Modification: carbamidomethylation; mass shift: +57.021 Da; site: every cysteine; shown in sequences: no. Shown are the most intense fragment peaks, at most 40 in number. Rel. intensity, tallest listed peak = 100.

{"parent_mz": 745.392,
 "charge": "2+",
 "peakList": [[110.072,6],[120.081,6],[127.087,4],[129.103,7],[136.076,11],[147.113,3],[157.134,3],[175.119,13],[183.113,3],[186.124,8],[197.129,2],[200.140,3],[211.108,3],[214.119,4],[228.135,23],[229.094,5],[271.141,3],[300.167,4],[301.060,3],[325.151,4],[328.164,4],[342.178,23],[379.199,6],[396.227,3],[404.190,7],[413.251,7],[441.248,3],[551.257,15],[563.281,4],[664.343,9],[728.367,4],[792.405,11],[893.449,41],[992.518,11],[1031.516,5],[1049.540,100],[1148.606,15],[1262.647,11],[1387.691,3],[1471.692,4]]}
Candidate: LNNVGVTQIFGGDR, almost certain
Elemental formula: C64H104N20O21
Calculated mass: 1488.7685 Da
Share of listed intensity explained: 82%
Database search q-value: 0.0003
Precursor neutral mass: 1488.769 Da
Order taken from the database: L1-N2, G11-D13
Peak labels: y1 at 175.119; y4 at 404.190; y5 at 551.257; y6 at 664.343; y7 at 792.405; y8 at 893.449; y9 at 992.518; y10 at 1049.540; y11 at 1148.606; y12 at 1262.647; b2 at 228.135; b3 at 342.178; b4 at 441.248; b2-NH3 at 211.108; b3-NH3 at 325.151; a2 at 200.140; a4 at 413.251; int. NV-CO at 186.124; int. NV at 214.119; int. NN at 229.094; int. NVG at 271.141; int. NNV at 328.164; imm(F) at 120.081

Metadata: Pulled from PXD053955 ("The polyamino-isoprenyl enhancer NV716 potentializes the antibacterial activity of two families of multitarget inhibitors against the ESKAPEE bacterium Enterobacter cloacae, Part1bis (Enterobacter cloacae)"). In terms of species, the sample is from Enterobacter cloacae. Recorded for this sample: strain: ATCC 23355; material: cell lysate; extract: streptavidin enrichment of click-labelled proteins. The enzyme used for digestion was trypsin. Instrument of acquisition: Q Exactive Plus. Peaks come from MaxQuant's processed lists, in which most multiply charged fragments are given as 1+.